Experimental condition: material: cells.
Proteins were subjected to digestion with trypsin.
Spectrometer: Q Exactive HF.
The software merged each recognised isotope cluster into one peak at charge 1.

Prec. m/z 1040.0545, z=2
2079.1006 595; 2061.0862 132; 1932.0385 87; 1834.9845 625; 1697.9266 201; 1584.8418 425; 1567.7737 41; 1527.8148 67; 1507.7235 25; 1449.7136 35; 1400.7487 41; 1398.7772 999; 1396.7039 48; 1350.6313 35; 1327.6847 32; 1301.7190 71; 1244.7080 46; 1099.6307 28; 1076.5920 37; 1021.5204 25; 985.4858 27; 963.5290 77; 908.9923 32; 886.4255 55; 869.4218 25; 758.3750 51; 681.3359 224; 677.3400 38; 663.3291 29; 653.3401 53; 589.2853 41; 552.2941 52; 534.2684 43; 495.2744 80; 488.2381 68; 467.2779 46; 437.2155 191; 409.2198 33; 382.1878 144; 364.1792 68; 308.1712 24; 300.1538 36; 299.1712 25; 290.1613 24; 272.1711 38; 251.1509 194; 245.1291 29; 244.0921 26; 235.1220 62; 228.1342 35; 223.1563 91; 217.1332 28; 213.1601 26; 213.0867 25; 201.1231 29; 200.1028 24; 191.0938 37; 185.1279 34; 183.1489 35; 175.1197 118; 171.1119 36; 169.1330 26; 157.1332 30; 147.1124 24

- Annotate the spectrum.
  1398.7772  y13
1834.9845  y17
2079.1006  p
1584.8418  y15
681.3359  b6
1697.9266  y16
251.1509  HL internal
437.2155  HLGE internal
382.1878  b3
175.1197  y1
223.1563  HL-CO internal
1932.0385  y18
495.2744  b4
963.5290  y8
1301.7190  y12
364.1792  b3-H2O
1527.8148  y14
653.3401  a6
552.2941  b5
467.2779  a4
1244.7080  y11
534.2684  PHLGE internal
171.1119  LG internal
300.1538  LGE internal
185.1279  AI internal
908.9923  y17-H2O²⁺
157.1332  AI-CO internal
663.3291  b6-H2O
245.1291  b2
217.1332  a2
985.4858  b10-H2O
308.1712  HLG internal

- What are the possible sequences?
  - FPHLGEPGPAIGYLQEVVR, probability 0.99